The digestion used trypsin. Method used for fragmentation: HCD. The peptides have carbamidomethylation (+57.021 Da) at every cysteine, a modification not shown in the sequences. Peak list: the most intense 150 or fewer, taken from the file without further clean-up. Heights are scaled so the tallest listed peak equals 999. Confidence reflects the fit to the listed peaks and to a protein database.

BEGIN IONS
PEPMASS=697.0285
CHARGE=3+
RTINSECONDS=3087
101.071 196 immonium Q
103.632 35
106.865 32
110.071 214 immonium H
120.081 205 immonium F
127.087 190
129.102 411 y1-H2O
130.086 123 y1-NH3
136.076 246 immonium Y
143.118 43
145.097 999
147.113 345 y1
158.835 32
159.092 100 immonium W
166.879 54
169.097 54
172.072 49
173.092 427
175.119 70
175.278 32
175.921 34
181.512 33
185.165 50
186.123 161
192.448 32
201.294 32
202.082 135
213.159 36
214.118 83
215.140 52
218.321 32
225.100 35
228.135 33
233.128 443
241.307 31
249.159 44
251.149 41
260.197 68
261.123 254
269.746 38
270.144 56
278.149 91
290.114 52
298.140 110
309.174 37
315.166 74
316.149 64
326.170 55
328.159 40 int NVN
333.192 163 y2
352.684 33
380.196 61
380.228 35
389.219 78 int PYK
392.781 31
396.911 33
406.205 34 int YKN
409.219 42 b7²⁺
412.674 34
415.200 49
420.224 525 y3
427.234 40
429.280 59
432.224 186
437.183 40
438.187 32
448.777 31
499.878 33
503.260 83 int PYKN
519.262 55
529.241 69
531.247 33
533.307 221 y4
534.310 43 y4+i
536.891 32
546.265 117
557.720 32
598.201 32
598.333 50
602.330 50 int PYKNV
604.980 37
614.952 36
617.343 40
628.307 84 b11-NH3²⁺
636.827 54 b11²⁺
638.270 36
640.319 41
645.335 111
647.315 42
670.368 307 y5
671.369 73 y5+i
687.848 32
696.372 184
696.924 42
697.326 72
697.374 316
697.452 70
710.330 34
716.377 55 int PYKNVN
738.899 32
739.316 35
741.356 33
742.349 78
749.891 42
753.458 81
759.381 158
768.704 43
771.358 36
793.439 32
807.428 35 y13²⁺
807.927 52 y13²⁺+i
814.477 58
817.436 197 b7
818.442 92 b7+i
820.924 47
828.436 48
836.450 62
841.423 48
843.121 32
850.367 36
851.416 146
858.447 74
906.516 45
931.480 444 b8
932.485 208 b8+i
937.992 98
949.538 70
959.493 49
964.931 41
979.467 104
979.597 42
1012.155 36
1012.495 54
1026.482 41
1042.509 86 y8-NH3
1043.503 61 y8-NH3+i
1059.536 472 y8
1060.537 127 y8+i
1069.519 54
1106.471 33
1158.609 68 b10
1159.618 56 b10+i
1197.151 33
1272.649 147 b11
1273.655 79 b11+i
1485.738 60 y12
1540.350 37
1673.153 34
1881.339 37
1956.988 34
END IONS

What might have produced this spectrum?
[Carbamyl]-TAPYKNVNVQNFHISWK
Conf.: 0.95